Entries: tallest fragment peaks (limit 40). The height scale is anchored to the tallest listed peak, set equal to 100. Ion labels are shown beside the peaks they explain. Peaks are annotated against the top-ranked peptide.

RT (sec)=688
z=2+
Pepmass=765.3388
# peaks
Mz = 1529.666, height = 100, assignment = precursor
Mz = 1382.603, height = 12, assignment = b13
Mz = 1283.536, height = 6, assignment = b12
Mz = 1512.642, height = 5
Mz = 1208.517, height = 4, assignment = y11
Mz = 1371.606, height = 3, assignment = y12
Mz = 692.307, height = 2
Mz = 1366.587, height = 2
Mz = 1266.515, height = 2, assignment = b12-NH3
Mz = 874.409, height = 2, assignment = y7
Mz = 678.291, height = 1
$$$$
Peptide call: TGYGGGYNDRQNVE (confidence 90%)
Mods: none
Elemental formula: C63H92N20O25
Calculated mass: 1528.6542 Da
Precursor error: +5.7 ppm
Bond coverage: 5 of 13
Stretches of unproven order: T1-G2, G4-Y7, N8-N12

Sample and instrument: The sample was sourced from Caenorhabditis elegans. Mixed-stage worm extracts; EEF-1A enriched on strong cation exchange spin columns, gel band (~50 kDa) excised, in-gel chymotrypsin or Glu-C digestion, C18 desalting; nanoLC-MS/MS on Q Exactive or timsTOF Pro. Proteins were cut into peptides with Glu-C.